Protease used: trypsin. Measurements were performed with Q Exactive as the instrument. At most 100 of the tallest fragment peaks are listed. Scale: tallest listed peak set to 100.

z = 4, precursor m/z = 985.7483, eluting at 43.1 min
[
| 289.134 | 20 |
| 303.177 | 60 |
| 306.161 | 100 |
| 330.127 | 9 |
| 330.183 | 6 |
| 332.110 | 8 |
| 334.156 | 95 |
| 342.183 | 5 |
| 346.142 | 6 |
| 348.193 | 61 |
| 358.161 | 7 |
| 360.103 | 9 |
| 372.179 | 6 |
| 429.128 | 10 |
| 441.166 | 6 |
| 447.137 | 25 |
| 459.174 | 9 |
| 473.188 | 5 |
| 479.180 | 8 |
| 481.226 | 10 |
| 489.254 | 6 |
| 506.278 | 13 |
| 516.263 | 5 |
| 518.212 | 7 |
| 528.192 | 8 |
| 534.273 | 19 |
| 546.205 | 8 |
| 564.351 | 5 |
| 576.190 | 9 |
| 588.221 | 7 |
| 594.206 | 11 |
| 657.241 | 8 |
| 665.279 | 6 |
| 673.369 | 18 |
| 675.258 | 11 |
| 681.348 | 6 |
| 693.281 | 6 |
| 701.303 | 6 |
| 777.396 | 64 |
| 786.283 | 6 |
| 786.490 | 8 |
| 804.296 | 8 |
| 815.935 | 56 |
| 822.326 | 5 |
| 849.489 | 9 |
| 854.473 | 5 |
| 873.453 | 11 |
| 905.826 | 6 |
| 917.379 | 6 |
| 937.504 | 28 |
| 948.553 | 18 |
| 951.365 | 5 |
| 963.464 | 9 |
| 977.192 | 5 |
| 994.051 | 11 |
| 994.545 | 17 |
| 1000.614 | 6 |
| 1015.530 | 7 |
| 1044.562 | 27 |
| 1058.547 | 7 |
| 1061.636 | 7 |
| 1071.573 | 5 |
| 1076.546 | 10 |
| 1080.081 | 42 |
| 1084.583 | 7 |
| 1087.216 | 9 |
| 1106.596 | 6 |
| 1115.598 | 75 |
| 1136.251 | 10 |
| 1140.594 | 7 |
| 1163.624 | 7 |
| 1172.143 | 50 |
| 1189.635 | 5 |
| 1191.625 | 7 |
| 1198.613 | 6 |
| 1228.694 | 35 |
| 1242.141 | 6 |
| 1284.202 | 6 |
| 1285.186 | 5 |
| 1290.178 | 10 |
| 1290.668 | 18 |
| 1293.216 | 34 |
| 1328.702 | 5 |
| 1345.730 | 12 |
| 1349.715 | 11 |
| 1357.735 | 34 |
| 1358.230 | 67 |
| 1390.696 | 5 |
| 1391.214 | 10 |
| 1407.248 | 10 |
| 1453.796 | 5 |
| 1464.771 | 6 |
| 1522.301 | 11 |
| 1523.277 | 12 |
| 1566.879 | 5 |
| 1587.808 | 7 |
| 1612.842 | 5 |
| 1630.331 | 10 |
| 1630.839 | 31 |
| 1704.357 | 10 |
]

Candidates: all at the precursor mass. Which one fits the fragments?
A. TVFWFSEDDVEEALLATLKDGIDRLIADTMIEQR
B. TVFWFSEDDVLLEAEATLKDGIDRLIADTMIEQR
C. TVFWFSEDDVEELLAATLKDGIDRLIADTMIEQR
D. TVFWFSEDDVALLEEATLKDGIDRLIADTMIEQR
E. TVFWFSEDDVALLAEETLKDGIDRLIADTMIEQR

Option C. Matching the b and y ions to the spectrum gives 26 for A, 24 for B, 28 for C, 24 for D and 23 for E.

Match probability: 0.99
Explained peaks:
303.177	y2
306.161	internal FW-CO
330.183	b3-H2O
332.110	internal SED
334.156	internal FW
348.193	b3
358.161	internal VEE
360.103	internal EDD
372.179	internal EEL
447.137	internal SEDD
459.174	internal EDDV
473.188	internal DVEE
479.180	internal FSED
481.226	internal FWF
506.278	a4
516.263	b4-H2O
534.273	b4
673.369	y11++
681.348	b5
777.396	y6
815.935	y14++
873.453	y15++
937.504	y16++
963.464	y8
994.051	y17++
994.545	y17++ iso1
1044.562	y18++
1058.547	y9-H2O
1071.573	y19-NH3++
1076.546	y9
1080.081	y19++
1087.216	y29+++
1106.596	y20-H2O++
1115.598	y20++
1136.251	y30+++
1163.624	y21-NH3++
1172.143	y21++
1189.635	y10
1228.694	y22++
1284.202	y23-H2O++
1293.216	y23++
1328.702	y11-NH3
1345.730	y11
1357.735	y24++
1358.230	y24++ iso1
1407.248	y25++
1464.771	y26++
1522.301	y27++
1612.842	y14-H2O
1630.331	y29++
1630.839	y14